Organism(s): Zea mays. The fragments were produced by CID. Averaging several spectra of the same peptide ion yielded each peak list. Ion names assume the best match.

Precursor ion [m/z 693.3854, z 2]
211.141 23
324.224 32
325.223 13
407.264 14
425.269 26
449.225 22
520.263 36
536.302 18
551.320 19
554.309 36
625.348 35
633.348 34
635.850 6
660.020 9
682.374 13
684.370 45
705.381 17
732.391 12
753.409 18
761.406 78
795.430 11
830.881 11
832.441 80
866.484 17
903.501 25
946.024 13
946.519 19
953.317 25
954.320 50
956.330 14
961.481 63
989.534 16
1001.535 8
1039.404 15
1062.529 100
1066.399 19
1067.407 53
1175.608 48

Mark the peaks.
- y12, 1062.529
- y10, 832.441
- y9, 761.406
- y11, 961.481
- y13, 1175.608
- prec-H2O^2, 684.370
- b5, 554.309
- y6, 520.263
- b6, 625.348
- y7, 633.348
- b3, 324.224
- b4, 425.269
- b2, 211.141
- y5, 449.225
- b5-H2O, 536.302
- b8, 753.409
- b9, 866.484
- b4-H2O, 407.264
- b3 13C, 325.223
- b7, 682.374
- y14-H2O^2, 635.850

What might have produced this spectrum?
PLLTEAGAIAGSASK
Conf.: 99%
Other candidates: none

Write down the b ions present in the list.
b2, b3, b4, b5, b6, b7, b8 and b9.

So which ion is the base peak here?
At m/z 1062.529 the ion is y12, which denotes the last 12 residues (TEAGAIAGSASK), charge 1+.

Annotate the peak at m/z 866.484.
It is b9 at m/z 866.484: the first 9 residues (PLLTEAGAI), charge 1+.

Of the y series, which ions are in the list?
y5, y6, y7, y9, y10, y11, y12 and y13.